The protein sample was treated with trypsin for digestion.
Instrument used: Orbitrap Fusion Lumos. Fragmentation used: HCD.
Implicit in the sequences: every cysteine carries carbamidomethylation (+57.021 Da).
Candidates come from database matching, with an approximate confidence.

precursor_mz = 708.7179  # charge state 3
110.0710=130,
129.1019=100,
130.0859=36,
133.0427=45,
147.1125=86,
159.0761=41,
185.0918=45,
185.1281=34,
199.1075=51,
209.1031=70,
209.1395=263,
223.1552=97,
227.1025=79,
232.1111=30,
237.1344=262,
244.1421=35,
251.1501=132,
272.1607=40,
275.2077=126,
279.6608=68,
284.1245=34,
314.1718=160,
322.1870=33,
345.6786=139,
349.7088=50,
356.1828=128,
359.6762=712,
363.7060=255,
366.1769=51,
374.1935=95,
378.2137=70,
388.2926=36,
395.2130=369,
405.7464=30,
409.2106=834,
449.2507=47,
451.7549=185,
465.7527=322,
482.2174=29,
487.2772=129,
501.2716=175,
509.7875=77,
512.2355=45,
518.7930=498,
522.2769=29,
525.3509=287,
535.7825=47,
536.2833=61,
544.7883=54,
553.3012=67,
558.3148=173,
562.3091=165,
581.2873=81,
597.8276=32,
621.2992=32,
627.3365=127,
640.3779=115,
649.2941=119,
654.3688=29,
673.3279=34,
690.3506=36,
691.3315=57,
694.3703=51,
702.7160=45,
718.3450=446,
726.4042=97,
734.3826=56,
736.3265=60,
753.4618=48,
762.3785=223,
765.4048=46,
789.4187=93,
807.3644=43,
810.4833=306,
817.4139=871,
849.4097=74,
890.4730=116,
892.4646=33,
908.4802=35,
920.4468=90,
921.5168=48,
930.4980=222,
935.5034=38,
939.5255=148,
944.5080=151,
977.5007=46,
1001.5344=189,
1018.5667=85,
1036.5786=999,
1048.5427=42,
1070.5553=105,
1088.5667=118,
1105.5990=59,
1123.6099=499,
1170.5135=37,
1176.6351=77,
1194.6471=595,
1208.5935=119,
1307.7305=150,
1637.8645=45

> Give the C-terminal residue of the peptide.
Residue: lysine (K).

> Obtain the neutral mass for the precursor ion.
2123.132 Da, calculated as (m/z − 1.00728) × 3.

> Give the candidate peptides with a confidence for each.
  HVHIACVIASPEGIDHIKK 99%

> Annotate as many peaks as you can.
110.0710: H immonium
129.1019: y1-H2O
130.0859: y1-NH3
133.0427: C(cam) immonium
147.1125: y1
159.0761: internal-AS
185.0918: internal-SP
185.1281: internal-IA
199.1075: internal-PE-CO
209.1395: a2
223.1552: internal-HI-CO
227.1025: internal-PE
237.1344: b2
244.1421: b4^2
251.1501: internal-HI
272.1607: internal-IAS
275.2077: y2
279.6608: b5^2
284.1245: internal-PEG
322.1870: internal-HIA
356.1828: b3-H2O
359.6762: b6^2
366.1769: internal-IDH
374.1935: b3
388.2926: y3
405.7464: y7^2
409.2106: b7^2
465.7527: b8^2
482.2174: internal-HIAC
487.2772: b4
501.2716: b9^2
509.7875: y9-H2O^2
512.2355: internal-PEGID
518.7930: y9^2
525.3509: y4
535.7825: b10-H2O^2
536.2833: b10-H2O^2 iso1
544.7883: b10^2
553.3012: y10-H2O^2
558.3148: b5
562.3091: y10^2
597.8276: y11^2
640.3779: y5
649.2941: internal-PEGIDH
654.3688: y12^2
690.3506: a6
702.7160: precursor-H2O^3
718.3450: b6
753.4618: y6
789.4187: a7
810.4833: y7
817.4139: b7
921.5168: y8-H2O
930.4980: b8
935.5034: y17-H2O^2
939.5255: y8
944.5080: y17^2
1001.5344: b9
1018.5667: y9-H2O
1036.5786: y9
1070.5553: b10-H2O
1088.5667: b10
1105.5990: y10-H2O
1123.6099: y10
1176.6351: y11-H2O
1194.6471: y11
1307.7305: y12
1637.8645: y15

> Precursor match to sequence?
By calculation the m/z is 708.7176, which means an error of +0.4 ppm.

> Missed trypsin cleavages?
The count is 1, after K18.

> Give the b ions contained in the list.
b2, b3, b4, b5, b6, b7, b8, b9 and b10.